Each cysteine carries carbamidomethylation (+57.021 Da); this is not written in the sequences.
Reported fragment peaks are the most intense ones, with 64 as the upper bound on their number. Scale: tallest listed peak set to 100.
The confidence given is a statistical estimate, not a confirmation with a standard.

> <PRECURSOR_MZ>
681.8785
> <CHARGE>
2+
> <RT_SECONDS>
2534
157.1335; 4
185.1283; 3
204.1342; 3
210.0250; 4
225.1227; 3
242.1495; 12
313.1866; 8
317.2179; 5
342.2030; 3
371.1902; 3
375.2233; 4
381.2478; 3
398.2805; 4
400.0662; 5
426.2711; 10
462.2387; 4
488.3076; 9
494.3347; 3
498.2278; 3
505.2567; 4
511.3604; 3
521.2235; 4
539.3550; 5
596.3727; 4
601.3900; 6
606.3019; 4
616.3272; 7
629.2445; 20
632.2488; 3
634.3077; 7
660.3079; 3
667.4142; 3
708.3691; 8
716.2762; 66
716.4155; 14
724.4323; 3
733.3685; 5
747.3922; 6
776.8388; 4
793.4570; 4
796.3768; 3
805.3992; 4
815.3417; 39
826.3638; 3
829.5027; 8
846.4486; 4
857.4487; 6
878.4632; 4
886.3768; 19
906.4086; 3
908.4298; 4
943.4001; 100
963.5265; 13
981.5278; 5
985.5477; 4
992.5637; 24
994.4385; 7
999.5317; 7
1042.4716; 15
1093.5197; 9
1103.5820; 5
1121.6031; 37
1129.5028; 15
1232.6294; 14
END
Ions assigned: 375.22: y_3, 488.31: y_4, 601.39: y_5, 716.42: y_6, 829.50: y_7, 992.56: y_8, 1121.60: y_9, 242.15: b_2, 371.19: b_3, 1103.58: y_9-H2O, 1232.63: y_10-NH3, 616.33: y_10-H2O^2+, 225.12: b_2-NH3, 857.45: b_7-H2O, 342.20: internal IDI, 521.22: internal EYID
Peptide call: LQEYIDILVEK [almost certain, 99%]
Formula: C63H103N13O20; Calculated monoisotopic mass: 1361.7442 Da; Explained intensity: 25%; Bond coverage: 7 of 10; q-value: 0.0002; Source protein: Phosphate acetyltransferase (PPAR00522_LOCUS16379, A0A7S0VCB8); Protein positions: 329-339; Residues the ladder does not order: L1-Q2, V9-K11

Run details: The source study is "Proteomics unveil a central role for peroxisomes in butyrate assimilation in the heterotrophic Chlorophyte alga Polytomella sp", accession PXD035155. Source species: Polytomella sp. SAG 198.80. Sample details: strain: SAG 198.80; material: cells; medium: HBP medium with butyrate (1 gC/L); time: exponential growth phase. Proteolysis: trypsin. For these measurements the instrument was Q Exactive HF.